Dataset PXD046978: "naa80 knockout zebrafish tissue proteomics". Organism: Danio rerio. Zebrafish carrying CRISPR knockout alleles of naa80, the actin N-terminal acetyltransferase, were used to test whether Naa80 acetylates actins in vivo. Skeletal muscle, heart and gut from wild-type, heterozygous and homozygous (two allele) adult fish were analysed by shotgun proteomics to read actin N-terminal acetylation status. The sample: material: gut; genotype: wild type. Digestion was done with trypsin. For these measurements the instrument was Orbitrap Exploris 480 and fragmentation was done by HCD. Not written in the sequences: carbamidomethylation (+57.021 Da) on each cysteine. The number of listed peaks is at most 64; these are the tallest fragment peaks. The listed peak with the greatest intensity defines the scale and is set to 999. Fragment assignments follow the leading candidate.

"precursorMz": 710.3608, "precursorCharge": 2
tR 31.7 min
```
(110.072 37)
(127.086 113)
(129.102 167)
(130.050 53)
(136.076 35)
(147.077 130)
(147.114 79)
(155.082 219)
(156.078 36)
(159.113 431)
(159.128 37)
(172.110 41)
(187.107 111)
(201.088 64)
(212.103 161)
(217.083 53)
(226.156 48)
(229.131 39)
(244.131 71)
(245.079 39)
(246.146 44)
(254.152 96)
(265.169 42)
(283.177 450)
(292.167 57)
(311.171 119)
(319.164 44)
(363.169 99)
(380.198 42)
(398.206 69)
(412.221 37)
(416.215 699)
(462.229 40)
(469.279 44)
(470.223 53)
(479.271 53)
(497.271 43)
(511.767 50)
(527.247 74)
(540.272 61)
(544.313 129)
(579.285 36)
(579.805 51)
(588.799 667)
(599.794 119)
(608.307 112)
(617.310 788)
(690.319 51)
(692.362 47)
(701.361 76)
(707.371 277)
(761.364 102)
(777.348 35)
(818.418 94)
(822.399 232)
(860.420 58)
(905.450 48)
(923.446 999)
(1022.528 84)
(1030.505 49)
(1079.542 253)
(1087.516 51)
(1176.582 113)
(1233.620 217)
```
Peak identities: 147.11 y1; 319.16 y3; 416.22 y4; 544.31 y5; 707.37 y6; 822.40 y7; 923.45 y8; 462.23 y8++; 1022.53 y9; 511.77 y9++; 1079.54 y10; 540.27 y10++; 1176.58 y11; 588.80 y11++; 1233.62 y12; 617.31 y12++; 187.11 b2; 244.13 b3; 398.21 b5; 497.27 b6; 579.81 b12++; 129.10 y1-H2O; 905.45 y8-H2O; 608.31 y12-H2O++; 380.20 b5-H2O; 479.27 b6-H2O; 159.11 a2; 469.28 a6; 701.36 precursor-H2O++; 127.09 int(GP-CO); 155.08 int(GP); 212.10 int(GPG); 217.08 int(TD); 226.16 int(KP); 254.15 int(VGP); 283.18 int(KPG); 292.17 int(YK); 311.17 int(VGPG); 136.08 Y immonium
Putative IDs:
1) SVGPGVTDYKPGDK: 99%
Modified residues: none; Formula: C62H98N16O22; Bond coverage: 12 of 13; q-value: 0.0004; Protein match: Alcohol dehydrogenase 8a (adh8a, Q6P0S5); Observed mass: 1418.707 Da; Peptide ends: one end was not made by the enzyme